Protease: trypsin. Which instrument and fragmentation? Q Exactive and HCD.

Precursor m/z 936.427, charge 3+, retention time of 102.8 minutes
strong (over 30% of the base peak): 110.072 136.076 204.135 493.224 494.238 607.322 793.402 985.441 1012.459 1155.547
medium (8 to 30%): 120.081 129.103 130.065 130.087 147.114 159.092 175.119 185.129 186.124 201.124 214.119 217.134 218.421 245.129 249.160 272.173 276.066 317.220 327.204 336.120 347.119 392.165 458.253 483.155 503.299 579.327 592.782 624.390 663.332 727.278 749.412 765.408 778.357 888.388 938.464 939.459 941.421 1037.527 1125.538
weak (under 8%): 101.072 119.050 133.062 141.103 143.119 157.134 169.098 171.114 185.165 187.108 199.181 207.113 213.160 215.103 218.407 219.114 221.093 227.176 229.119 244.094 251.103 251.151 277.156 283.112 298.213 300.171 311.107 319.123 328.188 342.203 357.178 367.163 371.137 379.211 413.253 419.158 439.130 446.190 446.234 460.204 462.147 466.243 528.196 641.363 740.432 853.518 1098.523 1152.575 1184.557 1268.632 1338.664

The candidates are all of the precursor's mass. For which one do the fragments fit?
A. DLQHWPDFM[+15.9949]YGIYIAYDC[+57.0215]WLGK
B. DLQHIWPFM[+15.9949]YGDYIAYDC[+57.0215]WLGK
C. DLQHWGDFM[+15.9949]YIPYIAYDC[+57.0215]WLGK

DLQHIWPFM[+15.9949]YGDYIAYDC[+57.0215]WLGK, labeled B. The b and y ion matches total 12 for A, 17 for B and 12 for C.

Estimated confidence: 0.99
Assignments: {"101.07": "Imm-Q", "110.07": "Imm-H", "120.08": "Imm-F", "129.10": "y1-H2O+", "130.09": "y1-NH3+", "136.08": "Imm-Y", "143.12": "LG-CO internal", "147.11": "y1+", "157.13": "IA-CO internal", "159.09": "Imm-W", "171.11": "LG internal", "185.13": "IA internal", "186.12": "y2-H2O+", "187.11": "y2-NH3+", "201.12": "a2+", "204.14": "y2+", "217.13": "PF-CO internal", "221.09": "YG internal", "229.12": "b2+", "245.13": "PF internal", "249.16": "YI-CO internal", "251.15": "HI internal", "276.07": "DC[+57.0215] internal", "277.16": "YI internal", "283.11": "M[+15.9949]Y-CO internal", "300.17": "IW internal", "311.11": "M[+15.9949]Y internal", "317.22": "y3+", "319.12": "C[+57.0215]W-CO internal", "336.12": "YGD internal", "347.12": "C[+57.0215]W internal", "357.18": "b3+", "379.21": "LQH internal", "392.17": "PFM[+15.9949] internal", "439.13": "YDC[+57.0215] internal", "460.20": "C[+57.0215]WL internal", "462.15": "DC[+57.0215]W internal", "466.24": "a4+", "483.16": "M[+15.9949]YGD internal", "494.24": "b4+", "503.30": "y4+", "579.33": "a5+", "592.78": "b9++", "607.32": "b5+", "663.33": "y5+", "727.28": "PFM[+15.9949]YGD internal", "765.41": "a6+", "778.36": "y6+", "793.40": "b6+", "941.42": "y7+", "1012.46": "y8+", "1037.53": "b8+", "1125.54": "y9+", "1184.56": "b9+"}